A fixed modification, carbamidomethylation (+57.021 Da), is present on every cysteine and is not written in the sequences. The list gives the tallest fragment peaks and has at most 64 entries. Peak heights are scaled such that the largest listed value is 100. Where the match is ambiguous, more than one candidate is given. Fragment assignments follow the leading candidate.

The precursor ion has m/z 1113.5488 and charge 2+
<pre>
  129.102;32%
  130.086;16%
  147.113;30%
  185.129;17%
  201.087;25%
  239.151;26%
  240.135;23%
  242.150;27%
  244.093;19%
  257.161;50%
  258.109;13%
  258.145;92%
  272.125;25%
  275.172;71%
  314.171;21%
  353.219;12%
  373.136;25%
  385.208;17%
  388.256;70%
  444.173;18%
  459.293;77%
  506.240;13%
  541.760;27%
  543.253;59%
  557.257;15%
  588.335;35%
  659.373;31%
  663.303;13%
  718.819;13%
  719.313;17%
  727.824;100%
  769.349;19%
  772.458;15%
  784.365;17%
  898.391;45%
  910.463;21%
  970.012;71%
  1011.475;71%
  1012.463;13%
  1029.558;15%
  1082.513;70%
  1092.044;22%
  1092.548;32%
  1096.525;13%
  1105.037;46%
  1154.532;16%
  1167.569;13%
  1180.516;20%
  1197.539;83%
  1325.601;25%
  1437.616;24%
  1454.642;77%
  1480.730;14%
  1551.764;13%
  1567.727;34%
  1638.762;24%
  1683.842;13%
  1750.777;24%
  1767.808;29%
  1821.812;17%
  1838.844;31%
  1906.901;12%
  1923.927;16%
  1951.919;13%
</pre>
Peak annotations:
mz,ion
147.113,y1 +K
275.172,y2 +Q
388.256,y3 +L
459.293,y4 +A
588.335,y5 +E
659.373,y6 +A
772.458,y7 +L
1029.558,y9 +QE
1683.842,y15
970.012,y17^2+ +VR
543.253,b4
769.349,b6 +PE
898.391,b7 +E
1011.475,b8 +I
1082.513,b9 +A
541.760,b9^2+
1197.539,b10 +D
1325.601,b11 +Q
663.303,b11^2+
1454.642,b12 +E
727.824,b12^2+
1567.727,b13 +L
784.365,b13^2+
1638.762,b14 +A
1767.808,b15 +E
1838.844,b16 +A
1951.919,b17 +L
129.102,y1-H2O
130.086,y1-NH3
257.161,y2-H2O
258.145,y2-NH3
1180.516,b10-NH3
1437.616,b12-NH3
718.819,b12-H2O^2+
719.313,b12-NH3^2+
1750.777,b15-NH3
1821.812,b16-NH3
1923.927,a17
1105.037,parent-NH3^2+
185.129,internal IA
201.087,internal AE
242.150,internal LQ
244.093,internal DQ
258.109,internal QE
272.125,internal AEA
314.171,internal EIA
373.136,internal DQE
385.208,internal LAEA
444.173,internal ADQE
Match: [Carbamyl]-EDVRPEEIADQELAEALQK
Conf.: 0.99
Monoisotopic mass: 2225.0812 Da; Backbone bonds with an ion: 15 of 18; Protein match: Protein DDI1 homolog 2 (DDI2, Q5TDH0); Location: 371-389; Neutral mass: 2225.083 Da; Residues whose order the peaks leave open: E1-D2, V3-R4, P5-E6

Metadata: The sample derives from Homo sapiens. Conditions of this sample: clinical group: histologically normal; time: adult; material: CD4+ T cells; extract: basic reversed-phase peptide fractionation; method: basic reversed-phase fractionation, LTQ Orbitrap Elite; fraction: 24. Cleaved with trypsin. The fragments were produced by HCD.